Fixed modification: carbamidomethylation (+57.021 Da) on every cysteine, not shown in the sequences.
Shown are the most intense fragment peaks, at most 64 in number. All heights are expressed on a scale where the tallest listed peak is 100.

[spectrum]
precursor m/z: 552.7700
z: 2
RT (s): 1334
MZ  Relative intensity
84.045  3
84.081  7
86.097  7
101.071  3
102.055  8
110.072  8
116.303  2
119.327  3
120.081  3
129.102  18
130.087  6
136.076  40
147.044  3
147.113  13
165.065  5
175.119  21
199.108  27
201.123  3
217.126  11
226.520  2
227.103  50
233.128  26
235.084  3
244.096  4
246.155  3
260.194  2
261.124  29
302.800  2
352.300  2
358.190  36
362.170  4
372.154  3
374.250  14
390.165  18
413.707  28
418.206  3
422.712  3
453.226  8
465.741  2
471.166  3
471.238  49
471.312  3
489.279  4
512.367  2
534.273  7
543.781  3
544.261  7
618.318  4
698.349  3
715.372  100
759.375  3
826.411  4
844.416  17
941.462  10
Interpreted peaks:
y1 175.119
y2 246.155
y3 374.250
y4 489.279
y5 618.318
y6 715.372
y6^2 358.190
y7 844.416
y7^2 422.712
y8 941.462
y8^2 471.238
b2 261.124
b3 390.165
y6-NH3 698.349
y7-H2O 826.411
y7-H2O^2 413.707
b3-H2O 372.154
a2 233.128
a3 362.170
precursor-NH3^2 544.261
int(PE-CO) 199.108
int(PE) 227.103
immonium E-H2O 84.045
immonium K-NH3 84.081
immonium E 102.055
immonium Y 136.076
Best hit: YPEPEDKAR (near certain, 99%)
Modifications: none | Molecular formula: C48H73N13O17 | Precursor error: +0.6 ppm | Explained intensity: 79% | Cleavages seen: 8 of 8 | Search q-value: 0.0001 | Species: Mus musculus | Residues the ladder does not order: none

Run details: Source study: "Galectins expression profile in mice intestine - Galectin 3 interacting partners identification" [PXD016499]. Derived from Mus musculus. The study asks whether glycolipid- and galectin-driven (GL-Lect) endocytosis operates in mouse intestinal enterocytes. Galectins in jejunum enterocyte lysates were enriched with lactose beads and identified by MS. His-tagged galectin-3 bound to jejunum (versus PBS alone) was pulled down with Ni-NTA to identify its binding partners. The proteins underwent trypsin digestion. For these spectra the fragmentation method was HCD.